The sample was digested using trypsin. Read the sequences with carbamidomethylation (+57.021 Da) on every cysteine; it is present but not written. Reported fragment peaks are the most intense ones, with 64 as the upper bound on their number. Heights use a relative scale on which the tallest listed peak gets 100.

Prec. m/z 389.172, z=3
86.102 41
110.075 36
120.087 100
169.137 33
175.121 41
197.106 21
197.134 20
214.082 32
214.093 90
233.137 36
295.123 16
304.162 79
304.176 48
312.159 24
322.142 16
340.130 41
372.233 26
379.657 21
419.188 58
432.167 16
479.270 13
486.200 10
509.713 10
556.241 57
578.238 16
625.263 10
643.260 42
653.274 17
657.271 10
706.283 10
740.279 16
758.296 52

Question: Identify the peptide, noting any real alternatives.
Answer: FM[+15.9949]IDSHDER [high, 99%]

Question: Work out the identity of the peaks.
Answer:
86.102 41 ?
110.075 36 ?
120.087 100 ?
169.137 33 ?
175.121 41 y1
197.106 21 ?
197.134 20 ?
214.082 32 ?
214.093 90 ?
233.137 36 ?
295.123 16 ?
304.162 79 y2
304.176 48 ?
312.159 24 ?
322.142 16 y5++
340.130 41 ?
372.233 26 ?
379.657 21 y6++
419.188 58 y3
432.167 16 ?
479.270 13 ?
486.200 10 ?
509.713 10 y8++
556.241 57 y4
578.238 16 ?
625.263 10 y5-H2O
643.260 42 ?
653.274 17 ?
657.271 10 ?
706.283 10 ?
740.279 16 ?
758.296 52 y6

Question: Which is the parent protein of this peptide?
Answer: Fumarate reductase iron-sulfur subunit (frdB, O06914, Helicobacter pylori), residues 185 to 193.

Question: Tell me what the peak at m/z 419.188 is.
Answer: Ion: y3. m/z: 419.188. Corresponds to the last 3 residues (DER), charge 1+.

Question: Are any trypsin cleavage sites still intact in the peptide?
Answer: None were missed.

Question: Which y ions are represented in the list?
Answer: y1, y2, y3, y4, y5, y6 and y8.